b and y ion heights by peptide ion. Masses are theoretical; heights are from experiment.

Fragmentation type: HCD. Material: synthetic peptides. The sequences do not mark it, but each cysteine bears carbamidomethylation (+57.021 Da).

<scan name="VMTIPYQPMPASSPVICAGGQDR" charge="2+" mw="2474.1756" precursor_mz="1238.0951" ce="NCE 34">
<mz_values>175.119 231.116 290.146 332.164 418.204 445.248 475.226 532.247 603.284 707.841 763.315 876.399 975.468 1072.517 1072.520 1159.552 1229.606 1246.584 1317.622 1414.674 1545.715 1642.768 1770.826</mz_values>
<intensity_values>19 39 1 41 1 2 3 8 8 5 18 12 2 33 33 12 1 13 5 66 7 100 3</intensity_values>
<annotation>"y1" "b2" "y2" "b3" "y3" "b4" "y4" "y5" "y6" "y14++" "y7" "y8" "y9" "y20++" "y10" "y11" "b11" "y12" "y13" "y14" "y15" "y16" "y17"</annotation>
</scan>

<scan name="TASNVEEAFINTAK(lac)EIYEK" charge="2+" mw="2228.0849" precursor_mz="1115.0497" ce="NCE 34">
<mz_values>147.113 173.092 276.155 374.167 439.219 473.235 552.303 681.345 881.461 952.499 1053.546 1167.589 1280.673 1427.742 1498.779 1627.821</mz_values>
<intensity_values>66 75 44 65 100 75 55 60 75 41 31 98 53 31 54 38</intensity_values>
<annotation>"y1" "b2" "y2" "b4" "y3" "b5" "y4" "y5" "y6" "y7" "y8" "y9" "y10" "y11" "y12" "y13"</annotation>
</scan>

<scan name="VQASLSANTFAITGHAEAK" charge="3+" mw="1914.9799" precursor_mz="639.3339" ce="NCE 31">
<mz_values>147.113 218.150 228.134 278.148 306.659 347.193 357.182 386.203 413.725 418.230 449.243 499.287 522.777 555.289 573.301 586.320 612.310 665.841 709.357 713.358 765.899 771.400 809.415 826.442 844.934 897.479 1019.516 1044.547 1145.595 1259.638 1330.675 1417.707</mz_values>
<intensity_values>100 24 83 2 1 4 7 8 3 9 9 2 5 6 3 2 17 1 7 39 3 3 1 24 1 32 1 16 5 9 4 6</intensity_values>
<annotation>"y1" "y2" "b2" "y5++" "y6++" "y3" "y7++" "b4" "y8++" "y4" "y9++" "b5" "y10++" "y5" "y11++" "b6" "y6" "y13++" "y14++" "y7" "y15++" "b8" "y16++" "y8" "y17++" "y9" "b10" "y10" "y11" "y12" "y13" "y14"</annotation>
</scan>

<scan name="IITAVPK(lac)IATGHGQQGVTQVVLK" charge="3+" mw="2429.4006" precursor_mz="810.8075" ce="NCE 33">
<mz_values>147.113 227.175 260.197 328.223 359.265 398.252 399.260 458.334 486.298 498.329 586.392 647.367 687.440 726.402 761.920 818.462 843.530 918.521 967.047 971.588 1016.581 1052.100 1102.624 1156.668 1293.727 1350.749 1451.797 1522.834 1635.918 1933.087</mz_values>
<intensity_values>12 32 18 18 15 2 21 7 7 6 2 3 7 3 7 11 7 3 100 2 9 3 18 16 8 8 7 13 8 3</intensity_values>
<annotation>"y1" "b2" "y2" "b3" "y3" "b7++" "b4" "y4" "y9++" "b5" "y5" "y12++" "y6" "y14++" "y15++" "y16++" "y8" "y17++" "y18++" "y9" "y19++" "y20++" "y21++" "y11" "y12" "y13" "y14" "y15" "y16" "y18"</annotation>
</scan>

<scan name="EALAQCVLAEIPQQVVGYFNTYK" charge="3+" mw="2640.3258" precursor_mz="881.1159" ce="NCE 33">
<mz_values>147.113 201.087 310.176 314.171 385.208 411.224 496.248 513.267 525.267 672.335 673.297 722.367 772.366 778.909 835.398 885.450 892.420 956.487 991.488 1085.530 1090.557 1198.614 1218.615 1346.674 1443.727</mz_values>
<intensity_values>9 23 15 24 6 15 4 9 20 28 9 26 31 4 21 21 90 22 100 27 46 9 29 9 57</intensity_values>
<annotation>"y1" "b2" "y2" "b3" "b4" "y3" "y8++" "b5" "y4" "y5" "b6" "y12++" "b7" "y13++" "y6" "b8" "y7" "b9" "y8" "b10" "y9" "b11" "y10" "y11" "y12"</annotation>
</scan>

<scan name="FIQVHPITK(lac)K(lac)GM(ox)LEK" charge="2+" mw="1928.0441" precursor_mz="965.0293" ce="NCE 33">
<mz_values>147.113 261.160 276.155 389.218 488.287 593.296 625.346 721.390 793.412 835.482 936.530 993.529 1094.576 1136.646 1304.713 1336.762 1393.784 1441.772 1540.819 1540.840</mz_values>
<intensity_values>12 18 11 100 28 12 39 6 5 8 5 5 12 10 45 9 4 15 6 6</intensity_values>
<annotation>"y1" "b2" "y2" "b3" "b4" "y5" "b5" "y11++" "y6" "b7" "b8" "y7" "y8" "b9" "y10" "b10" "b11" "y11" "b12" "y12"</annotation>
</scan>

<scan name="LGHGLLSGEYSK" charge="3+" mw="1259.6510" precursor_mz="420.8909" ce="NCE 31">
<mz_values>147.113 171.113 199.108 234.145 239.642 292.140 296.184 308.172 335.656 339.700 365.193 368.211 397.208 432.732 478.277 526.251 545.780 557.780 574.291 583.272 591.361 670.304 678.393 735.415 783.388 864.457 953.494 1027.521</mz_values>
<intensity_values>38 9 4 58 3 3 4 17 17 7 39 3 63 1 100 21 3 1 7 90 26 94 3 6 8 2 5 1</intensity_values>
<annotation>"y1" "b2" "y3++" "y2" "b5++" "y5++" "b6++" "b3" "y6++" "b7++" "b4" "b8++" "y3" "b9++" "b5" "y4" "y10++" "b11++" "y11++" "y5" "b6" "y6" "b7" "b8" "y7" "b9" "y9" "b10"</annotation>
</scan>

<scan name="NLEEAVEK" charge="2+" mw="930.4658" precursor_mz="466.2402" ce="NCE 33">
<mz_values>147.113 228.134 276.155 357.177 375.224 446.261 486.219 575.304 704.346</mz_values>
<intensity_values>100 7 79 6 5 5 3 8 9</intensity_values>
<annotation>"y1" "b2" "y2" "b3" "y3" "y4" "b4" "y5" "y6"</annotation>
</scan>

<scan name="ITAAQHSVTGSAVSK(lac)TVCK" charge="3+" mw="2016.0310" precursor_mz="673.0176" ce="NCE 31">
<mz_values>147.113 215.139 286.176 307.143 355.185 357.213 404.719 455.243 483.754 485.272 527.270 562.788 612.323 622.331 655.839 698.361 709.363 766.891 808.431 909.479 966.500 1053.532 1108.567 1124.569 1223.638 1310.670</mz_values>
<intensity_values>43 100 12 4 14 27 3 22 17 3 36 23 3 15 1 2 25 1 28 21 15 19 14 42 18 8</intensity_values>
<annotation>"y1" "b2" "b3" "y2" "b7++" "b4" "b8++" "b9++" "b10++" "b5" "b11++" "b12++" "b13++" "b6" "b14++" "y13++" "b7" "y14++" "b8" "b9" "b10" "b11" "y10" "b12" "b13" "b14"</annotation>
</scan>

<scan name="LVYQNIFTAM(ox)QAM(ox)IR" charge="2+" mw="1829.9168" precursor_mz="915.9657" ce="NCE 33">
<mz_values>175.119 213.160 288.203 634.334 731.409 781.370 852.407 953.454 1100.523 1327.650</mz_values>
<intensity_values>61 53 25 12 16 16 13 50 100 30</intensity_values>
<annotation>"y1" "b2" "y2" "y5" "b6" "y6" "y7" "y8" "y9" "y11"</annotation>
</scan>

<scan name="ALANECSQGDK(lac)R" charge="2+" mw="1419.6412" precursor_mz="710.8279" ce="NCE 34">
<mz_values>175.119 185.128 256.166 370.208 375.235 490.262 499.251 547.283 675.342 762.374</mz_values>
<intensity_values>29 68 14 6 100 8 10 50 27 76</intensity_values>
<annotation>"y1" "b2" "b3" "b4" "y2" "y3" "b5" "y4" "y5" "y6"</annotation>
</scan>

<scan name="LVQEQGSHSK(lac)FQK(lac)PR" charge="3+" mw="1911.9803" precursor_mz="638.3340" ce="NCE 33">
<mz_values>175.119 213.160 272.172 341.218 472.288 586.315 600.346 629.831 658.341 747.415 786.892 850.921 947.531 1171.622 1315.675</mz_values>
<intensity_values>84 70 90 56 78 66 86 29 73 97 100 68 74 58 36</intensity_values>
<annotation>"y1" "b2" "y2" "b3" "y3" "y8++" "y4" "y9++" "y10++" "y5" "y12++" "y13++" "y6" "y8" "y10"</annotation>
</scan>

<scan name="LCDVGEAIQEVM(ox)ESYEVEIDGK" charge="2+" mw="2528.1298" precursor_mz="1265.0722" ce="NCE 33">
<mz_values>147.113 204.134 319.161 432.245 488.217 561.288 660.356 745.319</mz_values>
<intensity_values>19 34 53 25 23 30 24 100</intensity_values>
<annotation>"y1" "y2" "y3" "y4" "b4" "y5" "y6" "b7"</annotation>
</scan>